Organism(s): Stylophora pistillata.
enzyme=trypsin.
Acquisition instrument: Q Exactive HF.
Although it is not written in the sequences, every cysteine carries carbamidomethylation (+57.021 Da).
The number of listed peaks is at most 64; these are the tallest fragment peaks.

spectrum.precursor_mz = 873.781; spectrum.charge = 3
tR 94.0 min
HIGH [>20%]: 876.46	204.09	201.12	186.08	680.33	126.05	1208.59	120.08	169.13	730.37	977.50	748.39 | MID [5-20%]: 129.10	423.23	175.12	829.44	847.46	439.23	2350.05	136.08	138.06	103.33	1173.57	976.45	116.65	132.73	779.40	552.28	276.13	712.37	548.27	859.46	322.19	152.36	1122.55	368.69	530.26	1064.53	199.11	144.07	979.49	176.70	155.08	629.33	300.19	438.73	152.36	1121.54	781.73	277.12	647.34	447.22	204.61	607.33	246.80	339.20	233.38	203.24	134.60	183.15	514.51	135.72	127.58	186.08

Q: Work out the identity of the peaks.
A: 120.08 [immonium F]; 136.08 [immonium Y]; 175.12 [y1]; 199.11 [b2]; 201.12 [internal-TV]; 300.19 [internal-TVV]; 322.19 [y2]; 423.23 [y3]; 438.73 [y7++]; 447.22 [internal-PSVY]; 530.26 [b5-H2O]; 548.27 [b5]; 552.28 [y4]; 680.33 [y5]; 730.37 [b7-H2O]; 748.39 [b7]; 779.40 [y6]; 829.44 [b8-H2O]; 847.46 [b8]; 876.46 [y7]; 977.50 [y8]; 1064.53 [y9]; 1208.59 [y11]

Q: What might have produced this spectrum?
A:
- TPSVYTVVVGAHSLSGSTPVQETFR 90%

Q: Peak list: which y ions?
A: y1, y2, y3, y4, y5, y6, y7, y8, y9 and y11.

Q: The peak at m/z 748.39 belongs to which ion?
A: Peak at m/z 748.39, assigned b7: the first 7 residues (TPSVYTV), charge 1+.